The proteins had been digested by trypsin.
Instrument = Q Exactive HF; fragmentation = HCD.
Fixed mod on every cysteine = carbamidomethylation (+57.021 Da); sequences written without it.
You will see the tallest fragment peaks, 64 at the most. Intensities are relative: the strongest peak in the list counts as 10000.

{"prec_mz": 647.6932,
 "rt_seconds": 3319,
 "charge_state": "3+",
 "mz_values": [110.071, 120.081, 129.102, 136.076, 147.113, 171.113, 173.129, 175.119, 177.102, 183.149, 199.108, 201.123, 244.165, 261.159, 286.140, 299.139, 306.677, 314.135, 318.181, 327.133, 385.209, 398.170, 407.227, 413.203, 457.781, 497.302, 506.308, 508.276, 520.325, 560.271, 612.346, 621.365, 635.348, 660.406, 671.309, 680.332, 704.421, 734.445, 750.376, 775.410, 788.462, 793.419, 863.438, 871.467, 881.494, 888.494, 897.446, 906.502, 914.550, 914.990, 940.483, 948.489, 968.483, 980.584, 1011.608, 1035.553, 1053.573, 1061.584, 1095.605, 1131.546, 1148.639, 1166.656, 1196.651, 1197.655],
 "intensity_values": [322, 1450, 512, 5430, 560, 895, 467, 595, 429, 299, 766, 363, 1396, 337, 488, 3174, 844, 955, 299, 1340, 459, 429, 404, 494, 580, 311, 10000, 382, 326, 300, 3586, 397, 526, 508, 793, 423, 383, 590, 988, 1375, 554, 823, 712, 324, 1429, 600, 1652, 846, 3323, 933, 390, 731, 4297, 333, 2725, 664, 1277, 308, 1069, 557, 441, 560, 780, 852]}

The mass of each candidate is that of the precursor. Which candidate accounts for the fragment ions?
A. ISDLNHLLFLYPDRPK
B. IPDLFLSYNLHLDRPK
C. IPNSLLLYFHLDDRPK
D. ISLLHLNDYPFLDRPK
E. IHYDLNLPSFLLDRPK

It's A: ISDLNHLLFLYPDRPK.

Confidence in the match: secure
Assignments: y1 at 147.11, y2 at 244.17, y5 at 612.35, y5^2+ at 306.68, y6 at 775.41, y7 at 888.49, y8 at 1035.55, y9 at 1148.64, b2 at 201.12, b6 at 680.33, b7 at 793.42, b8 at 906.50, b9 at 1053.57, b10 at 1166.66, y1-H2O at 129.10, y7-NH3 at 871.47, a2 at 173.13, H immonium at 110.07, F immonium at 120.08, Y immonium at 136.08
Probably co-isolated: HFEVSAPLICQSVLVSR/3 at m/z 648.02, with y1 at 175.12, y6 at 660.41, y7 at 788.46, y8 at 948.49, y9 at 1061.58